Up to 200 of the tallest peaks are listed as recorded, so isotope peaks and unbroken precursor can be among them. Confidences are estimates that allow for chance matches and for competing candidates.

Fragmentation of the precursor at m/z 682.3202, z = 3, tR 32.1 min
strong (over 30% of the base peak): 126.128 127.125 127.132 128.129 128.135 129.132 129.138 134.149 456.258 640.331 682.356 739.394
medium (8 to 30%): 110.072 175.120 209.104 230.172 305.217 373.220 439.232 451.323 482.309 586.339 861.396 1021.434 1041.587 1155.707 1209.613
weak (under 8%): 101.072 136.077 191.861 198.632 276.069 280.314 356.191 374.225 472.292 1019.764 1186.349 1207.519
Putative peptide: [TMTpro]-GYDVVADC[Carbamidomethyl]C[Carbamidomethyl]DNVPTR
Assignment confidence: near certain, 99%
Modifications: a TMTpro tag on the N-terminus, carbamidomethylation on C8 and carbamidomethylation on C9
Chemical formula: C78[13C]7H134N22[15N]2O30S2
Precursor mass error: +3.6 ppm
Matched intensity: 72%
Bond coverage: 8 of 14
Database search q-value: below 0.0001
Organism: Mus musculus
Neutral mass: 2043.939 Da
Order taken from the database: G1-D3, V5-D7, C9-D10, P13-T14
Ion assignments:
y1 175.12
y3 373.22
y4 472.29
y5 586.34
y7 861.40
y8 1021.43
b3 640.33
b4 739.39
y3-NH3 356.19
int(DC[Carbamidomethyl]) 276.07
imm Y 136.08
tag ion 305.22
tag reporter 126.13
tag reporter 127.13
tag reporter 127.13
tag reporter 128.13
tag reporter 128.14
tag reporter 129.13
tag reporter 129.14
tag reporter 134.15
y3 iso1 374.23

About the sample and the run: The biological material was derived from Mus musculus. Sample details: material: medial prefrontal cortex. Cleaved with trypsin. Measured on Orbitrap Fusion Lumos.